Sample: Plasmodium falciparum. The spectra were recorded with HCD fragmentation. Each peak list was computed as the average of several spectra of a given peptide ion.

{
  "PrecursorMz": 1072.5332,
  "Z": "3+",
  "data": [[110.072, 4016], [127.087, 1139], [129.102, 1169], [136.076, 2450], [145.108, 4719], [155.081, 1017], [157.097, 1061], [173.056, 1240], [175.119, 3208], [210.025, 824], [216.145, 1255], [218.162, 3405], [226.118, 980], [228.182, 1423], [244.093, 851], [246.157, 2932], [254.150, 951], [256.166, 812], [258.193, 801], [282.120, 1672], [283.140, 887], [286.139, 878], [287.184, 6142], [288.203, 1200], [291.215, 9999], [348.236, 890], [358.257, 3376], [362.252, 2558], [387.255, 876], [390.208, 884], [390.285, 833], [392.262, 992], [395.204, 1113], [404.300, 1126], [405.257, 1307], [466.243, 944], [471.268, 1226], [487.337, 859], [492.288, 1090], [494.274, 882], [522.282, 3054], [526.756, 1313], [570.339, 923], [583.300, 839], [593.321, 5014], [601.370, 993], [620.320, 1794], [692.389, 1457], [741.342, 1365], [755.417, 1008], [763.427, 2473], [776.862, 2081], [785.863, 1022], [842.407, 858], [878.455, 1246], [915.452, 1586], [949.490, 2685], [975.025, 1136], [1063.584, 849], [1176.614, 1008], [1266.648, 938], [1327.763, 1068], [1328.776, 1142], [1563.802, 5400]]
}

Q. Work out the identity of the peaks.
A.
- y1 +K[iTRAQ4plex], 291.215
- y2 +A, 362.252
- y3 +C[Carbamidomethyl], 522.282
- y4 +A, 593.321
- y5 +V, 692.389
- y6 +A, 763.427
- y7 +D, 878.455
- y8 +A, 949.490
- y10 +NI, 1176.614
- b1 +[iTRAQ4plex]-T, 246.157
- b4 +PGA, 471.268
- b5 +V, 570.339
- b7 +NA, 755.417
- b8 +C[Carbamidomethyl], 915.452
- b9 2+ +H, 526.756
- b10 2+ +L, 583.300
- b14 2+, 785.863
- b15 2+ +L, 842.407
- y8-H2O 2+, 466.243
- b13-H2O 2+, 741.342
- b14-H2O 2+, 776.862
- a1, 218.162
- internal-PG-CO, 127.087
- internal-PG, 155.081
- internal-PGA, 226.118
- internal-QD, 244.093
- internal-DAV, 286.139
- Imm-H, 110.072
- cleaved tag, 145.108

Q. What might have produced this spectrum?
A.
1. [iTRAQ4plex]-TPGAVNAC[Carbamidomethyl]HLSC[Carbamidomethyl]SALLQDNIADAVAC[Carbamidomethyl]AK[iTRAQ4plex], firm

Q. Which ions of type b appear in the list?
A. b1, b4, b5, b7, b8, b9, b10, b14 and b15.

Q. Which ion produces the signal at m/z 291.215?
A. m/z 291.215 is identified as y1, representing the last residue (K), charge 1+.

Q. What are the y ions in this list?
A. y1, y2, y3, y4, y5, y6, y7, y8 and y10.